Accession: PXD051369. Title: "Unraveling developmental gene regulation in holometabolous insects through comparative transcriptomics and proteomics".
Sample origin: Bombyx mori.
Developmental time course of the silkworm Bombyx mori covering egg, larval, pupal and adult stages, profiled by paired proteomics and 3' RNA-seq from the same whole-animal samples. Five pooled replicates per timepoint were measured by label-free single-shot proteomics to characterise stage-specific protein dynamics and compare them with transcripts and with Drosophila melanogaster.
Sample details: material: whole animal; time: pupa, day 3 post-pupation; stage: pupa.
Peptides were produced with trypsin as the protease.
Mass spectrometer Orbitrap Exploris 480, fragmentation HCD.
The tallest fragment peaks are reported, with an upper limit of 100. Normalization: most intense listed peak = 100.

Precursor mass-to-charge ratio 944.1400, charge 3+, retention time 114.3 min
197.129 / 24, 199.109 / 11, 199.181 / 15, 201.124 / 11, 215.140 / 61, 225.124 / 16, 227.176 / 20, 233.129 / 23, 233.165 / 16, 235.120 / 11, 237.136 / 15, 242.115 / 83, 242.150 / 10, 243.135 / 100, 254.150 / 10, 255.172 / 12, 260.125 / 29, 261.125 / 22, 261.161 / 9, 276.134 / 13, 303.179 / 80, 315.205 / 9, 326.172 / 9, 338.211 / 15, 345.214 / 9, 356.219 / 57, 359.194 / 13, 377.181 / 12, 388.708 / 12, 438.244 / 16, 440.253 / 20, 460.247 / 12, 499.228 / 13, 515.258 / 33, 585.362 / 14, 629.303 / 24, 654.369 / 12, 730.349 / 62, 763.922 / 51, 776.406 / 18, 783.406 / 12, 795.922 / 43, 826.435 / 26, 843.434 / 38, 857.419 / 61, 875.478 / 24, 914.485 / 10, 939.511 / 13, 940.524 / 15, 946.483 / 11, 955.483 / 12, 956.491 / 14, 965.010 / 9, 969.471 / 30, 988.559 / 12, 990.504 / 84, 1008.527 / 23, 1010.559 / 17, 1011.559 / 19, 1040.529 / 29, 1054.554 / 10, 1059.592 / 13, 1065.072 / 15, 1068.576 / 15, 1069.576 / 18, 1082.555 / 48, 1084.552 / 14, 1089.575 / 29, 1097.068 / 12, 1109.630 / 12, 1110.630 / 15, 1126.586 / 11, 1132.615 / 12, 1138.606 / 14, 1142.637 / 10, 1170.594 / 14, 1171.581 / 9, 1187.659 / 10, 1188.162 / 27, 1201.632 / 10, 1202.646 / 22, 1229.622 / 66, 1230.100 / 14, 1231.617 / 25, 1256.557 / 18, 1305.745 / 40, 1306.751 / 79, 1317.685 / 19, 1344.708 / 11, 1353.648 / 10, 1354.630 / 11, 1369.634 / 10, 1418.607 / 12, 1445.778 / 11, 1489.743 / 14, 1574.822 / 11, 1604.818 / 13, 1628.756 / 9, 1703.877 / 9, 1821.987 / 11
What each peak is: y2 at 303.179; y4 at 515.258; y5 at 629.303; y6 at 730.349; y7 at 843.434; y8 at 990.504; y9 at 1089.575; y10 at 1202.646; y11 at 1317.685; y12 at 1445.778; y13 at 1574.822; y14 at 1703.877; b3 at 260.125; b14 at 1628.756; b3-H2O at 242.115
Putative peptide: STAISMFFELEEKDLVFITNPDQR, near certain, 99%
Elemental formula: C127H196N30O41S
Explained intensity: 24%
Backbone bonds with an ion: 13 of 23
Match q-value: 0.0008